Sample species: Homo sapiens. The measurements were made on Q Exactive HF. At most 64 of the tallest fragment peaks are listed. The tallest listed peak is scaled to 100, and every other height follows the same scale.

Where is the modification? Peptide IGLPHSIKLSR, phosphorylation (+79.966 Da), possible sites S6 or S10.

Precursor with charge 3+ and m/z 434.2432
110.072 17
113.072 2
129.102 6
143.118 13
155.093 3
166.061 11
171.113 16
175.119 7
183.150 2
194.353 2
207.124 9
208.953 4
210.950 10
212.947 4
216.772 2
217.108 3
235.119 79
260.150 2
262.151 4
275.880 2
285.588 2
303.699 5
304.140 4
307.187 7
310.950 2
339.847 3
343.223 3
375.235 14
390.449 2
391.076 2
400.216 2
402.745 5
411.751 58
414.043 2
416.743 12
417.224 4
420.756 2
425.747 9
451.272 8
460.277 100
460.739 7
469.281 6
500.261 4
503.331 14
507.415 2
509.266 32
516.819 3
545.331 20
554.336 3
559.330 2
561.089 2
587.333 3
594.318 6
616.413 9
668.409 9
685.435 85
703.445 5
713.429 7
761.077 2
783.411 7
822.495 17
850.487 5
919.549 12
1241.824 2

The peptide is IGLPHS(+79.97)IKLSR, with the modification on S6. Agreement with y3 at 375.235, y4 at 503.331 and y5 at 616.413 is found for S6 but not for S10.

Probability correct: 99%
Peaks accounted for:
  175.119 y1
  262.151 y2
  375.235 y3
  503.331 y4
  616.413 y5
  783.411 y6
  460.739 y7++
  509.266 y8++
  339.847 y8+++
  594.318 y10++
  171.113 b2
  685.435 y6-H3PO4
  343.223 y6-H3PO4++
  822.495 y7-H3PO4
  411.751 y7-H3PO4++
  919.549 y8-H3PO4
  460.277 y8-H3PO4++
  500.261 y8-H2O++
  516.819 y9-H3PO4++
  545.331 y10-H3PO4++
  587.333 b6-H3PO4
  143.118 a2
  207.124 internal PH-CO
  235.119 internal PH
  110.072 immonium H